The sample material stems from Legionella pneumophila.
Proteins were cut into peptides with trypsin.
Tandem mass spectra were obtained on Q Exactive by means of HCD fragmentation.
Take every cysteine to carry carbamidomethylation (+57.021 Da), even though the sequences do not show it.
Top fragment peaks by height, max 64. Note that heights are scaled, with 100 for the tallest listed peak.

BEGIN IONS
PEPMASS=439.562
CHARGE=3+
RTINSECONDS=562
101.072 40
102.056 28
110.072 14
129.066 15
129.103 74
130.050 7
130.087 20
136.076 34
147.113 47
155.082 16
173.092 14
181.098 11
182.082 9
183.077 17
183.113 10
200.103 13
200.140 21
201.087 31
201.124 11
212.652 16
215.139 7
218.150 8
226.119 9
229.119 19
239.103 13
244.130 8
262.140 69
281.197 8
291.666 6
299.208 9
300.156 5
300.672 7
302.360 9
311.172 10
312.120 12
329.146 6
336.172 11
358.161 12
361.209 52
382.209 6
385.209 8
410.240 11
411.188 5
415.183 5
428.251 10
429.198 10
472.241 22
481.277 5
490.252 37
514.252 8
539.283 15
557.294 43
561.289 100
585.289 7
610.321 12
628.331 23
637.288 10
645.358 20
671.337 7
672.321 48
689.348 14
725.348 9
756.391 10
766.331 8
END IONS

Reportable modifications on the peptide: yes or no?
No.

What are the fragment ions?
imm(Q) 101.07; imm(E) 102.06; y1-H2O 129.10; y1-NH3 130.09; y1 147.11; int. EA-CO 173.09; int. EA-H2O 183.08; b2-NH3 183.11; int. AQ 200.10; b2 200.14; int. EA 201.09; int. VE-CO 201.12; int. VE 229.12; y2-H2O 244.13; y2 262.14; b3-H2O 281.20; b3 299.21; int. AEV 300.16; int. EAQ 329.15; y6-H2O^2+ 336.17; int. VEE 358.16; y3 361.21; b4-H2O 410.24; int. AEVD 415.18; b4 428.25; int. VEEA 429.20; y4-H2O 472.24; y4 490.25; b5-H2O 539.28; b5 557.29; y5 561.29; b6-H2O 610.32; b6 628.33; y6-H2O 671.34; y6-NH3 672.32; y6 689.35; b7 756.39

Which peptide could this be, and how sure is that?
AKVEEAQAEVDK [99%]